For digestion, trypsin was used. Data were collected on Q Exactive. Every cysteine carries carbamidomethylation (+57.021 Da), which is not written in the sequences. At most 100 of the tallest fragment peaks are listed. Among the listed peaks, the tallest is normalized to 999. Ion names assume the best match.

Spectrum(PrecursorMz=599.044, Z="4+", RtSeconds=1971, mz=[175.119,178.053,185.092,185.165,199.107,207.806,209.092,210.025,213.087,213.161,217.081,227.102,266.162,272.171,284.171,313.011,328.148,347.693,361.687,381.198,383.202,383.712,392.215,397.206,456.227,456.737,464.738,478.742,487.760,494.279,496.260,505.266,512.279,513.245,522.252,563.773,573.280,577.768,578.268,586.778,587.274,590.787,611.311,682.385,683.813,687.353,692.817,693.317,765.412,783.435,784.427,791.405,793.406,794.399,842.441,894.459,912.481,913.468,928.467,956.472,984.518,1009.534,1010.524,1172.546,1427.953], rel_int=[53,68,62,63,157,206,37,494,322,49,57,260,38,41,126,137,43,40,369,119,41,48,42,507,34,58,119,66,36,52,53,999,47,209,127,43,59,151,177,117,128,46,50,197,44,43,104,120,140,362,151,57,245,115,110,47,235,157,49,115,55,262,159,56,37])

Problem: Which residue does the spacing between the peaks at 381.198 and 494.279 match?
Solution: The two peaks differ by 113.081; this matches leucine or isoleucine (L/I), residue mass 113.084.

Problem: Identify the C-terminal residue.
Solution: That is lysine (K).

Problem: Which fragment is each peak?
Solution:
internal PD-CO 185.092
internal EP-CO 199.107
internal EP-H2O 209.092
internal PD 213.087
internal SE 217.081
internal EP 227.102
y2-H2O+ 266.162
y2+ 284.171
internal PET 328.148
b7++ 361.687
b3+ 381.198
y7-NH3++ 383.712
y7++ 392.215
b8++ 397.206
y8++ 456.737
b9++ 478.742
b4+ 494.279
y9-H2O++ 496.260
y9++ 505.266
y4+ 512.279
b10-H2O++ 513.245
b10++ 522.252
b11-H2O++ 577.768
b11-NH3++ 578.268
b11++ 586.778
y11++ 611.311
y6+ 682.385
b13-H2O++ 683.813
b13++ 692.817
b13++ isotope 693.317
y7-H2O+ 765.412
y7+ 783.435
b8+ 793.406
y8-H2O+ 894.459
y8+ 912.481
a9+ 928.467
b9+ 956.472
y9+ 1009.534
b11+ 1172.546

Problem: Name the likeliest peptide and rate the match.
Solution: RSHLGGNAYSEPDPETGIEVHK
How sure: very high, 99%

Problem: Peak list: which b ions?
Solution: b3, b4, b7, b8, b9, b10, b11 and b13.

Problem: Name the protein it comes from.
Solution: UDP-galactopyranose mutase (RAM_01135, A0A9R0NQG3), residues 50 to 71.